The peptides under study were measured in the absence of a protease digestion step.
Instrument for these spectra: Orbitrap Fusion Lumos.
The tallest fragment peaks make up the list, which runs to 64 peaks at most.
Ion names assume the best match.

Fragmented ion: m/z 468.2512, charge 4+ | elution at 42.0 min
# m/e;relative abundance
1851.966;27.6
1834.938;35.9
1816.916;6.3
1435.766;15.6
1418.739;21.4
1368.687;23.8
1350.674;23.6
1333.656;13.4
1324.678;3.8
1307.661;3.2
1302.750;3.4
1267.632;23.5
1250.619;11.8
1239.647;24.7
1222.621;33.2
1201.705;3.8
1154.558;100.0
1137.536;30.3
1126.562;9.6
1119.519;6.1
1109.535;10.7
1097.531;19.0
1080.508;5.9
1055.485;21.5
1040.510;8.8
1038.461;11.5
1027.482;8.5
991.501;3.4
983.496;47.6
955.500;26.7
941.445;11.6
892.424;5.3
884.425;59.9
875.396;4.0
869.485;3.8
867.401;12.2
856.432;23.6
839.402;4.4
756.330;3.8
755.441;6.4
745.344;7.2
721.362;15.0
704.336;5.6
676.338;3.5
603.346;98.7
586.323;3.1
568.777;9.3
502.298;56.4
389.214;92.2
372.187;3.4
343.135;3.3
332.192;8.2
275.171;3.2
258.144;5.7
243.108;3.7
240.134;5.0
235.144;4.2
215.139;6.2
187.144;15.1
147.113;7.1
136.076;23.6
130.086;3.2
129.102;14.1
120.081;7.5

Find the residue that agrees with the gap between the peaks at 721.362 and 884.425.
The spacing of 163.063 matches tyrosine (Y), whose residue mass is 163.063.

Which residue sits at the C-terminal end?
That is lysine (K).

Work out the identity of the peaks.
immonium F 120.08
y1-H2O+ 129.10
y1-NH3+ 130.09
immonium Y 136.08
y1+ 147.11
int. LT-CO 187.14
int. LT 215.14
int. GGQ 243.11
y2-NH3+ 258.14
y2+ 275.17
y3+ 332.19
y4-NH3+ 372.19
y4+ 389.21
y5+ 502.30
b10-H2O++ 568.78
y6-NH3+ 586.32
y6+ 603.35
b12-NH3++ 676.34
b6-NH3+ 704.34
b6+ 721.36
y8-H2O+ 755.44
a7+ 856.43
b7-NH3+ 867.40
y9-H2O+ 869.49
b7+ 884.43
a8+ 955.50
b8+ 983.50
b9-NH3+ 1080.51
b9+ 1097.53
a10+ 1126.56
b10-NH3+ 1137.54
b10+ 1154.56
a11+ 1239.65
b11-NH3+ 1250.62
b11+ 1267.63
b12-H2O+ 1350.67
b12+ 1368.69

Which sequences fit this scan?
KDRSSFYVNGLTLGGQK
Conf.: 99%
Other contenders: none

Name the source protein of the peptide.
Profilin-1 (PFN1, P07737), residues 54 to 70.

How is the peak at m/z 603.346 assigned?
m/z 603.346 represents y6+, namely the last 6 residues (TLGGQK), charge 1+.